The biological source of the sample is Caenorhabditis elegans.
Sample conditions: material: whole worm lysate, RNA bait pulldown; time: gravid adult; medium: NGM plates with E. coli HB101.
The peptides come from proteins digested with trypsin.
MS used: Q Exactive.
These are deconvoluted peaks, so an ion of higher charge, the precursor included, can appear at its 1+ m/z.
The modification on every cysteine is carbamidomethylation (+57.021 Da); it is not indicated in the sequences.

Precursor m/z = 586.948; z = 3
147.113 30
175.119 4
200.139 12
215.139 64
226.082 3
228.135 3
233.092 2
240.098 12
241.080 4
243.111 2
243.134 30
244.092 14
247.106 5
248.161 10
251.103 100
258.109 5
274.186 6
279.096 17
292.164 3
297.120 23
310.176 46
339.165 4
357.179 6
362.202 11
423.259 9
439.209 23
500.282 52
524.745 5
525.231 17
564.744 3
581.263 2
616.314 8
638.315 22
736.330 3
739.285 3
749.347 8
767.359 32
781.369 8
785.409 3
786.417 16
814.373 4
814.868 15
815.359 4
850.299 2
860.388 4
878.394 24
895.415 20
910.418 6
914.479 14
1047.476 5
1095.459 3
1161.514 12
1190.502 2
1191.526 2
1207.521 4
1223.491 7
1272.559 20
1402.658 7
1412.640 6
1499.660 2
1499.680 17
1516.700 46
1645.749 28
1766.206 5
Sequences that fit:
1. IENLQNHENEDIYK (firm)
Calculated monoisotopic mass: 1757.8220 Da | Matched intensity: 44% | Backbone bonds with an ion: 10 of 13 | Observed mass: 1757.822 Da | Order not shown by the fragments: L4-Q5, N9-D11
Identified fragments: y1 = 147.113, int NL-CO = 200.139, a2 = 215.139, int EN-H2O = 226.082, int NL = 228.135, int QN = 243.111, b2 = 243.134, int EN = 244.092, y2-H2O = 292.164, y2 = 310.176, b3-H2O = 339.165, b3 = 357.179, y3 = 423.259, y9^2 = 581.263, y6 = 781.369, y13-H2O^2 = 814.373, y13-NH3^2 = 814.868, y7 = 910.418, y8 = 1047.476, y9 = 1161.514, y10-NH3 = 1272.559, y11 = 1402.658, y12-NH3 = 1499.680, y12 = 1516.700, y13 = 1645.749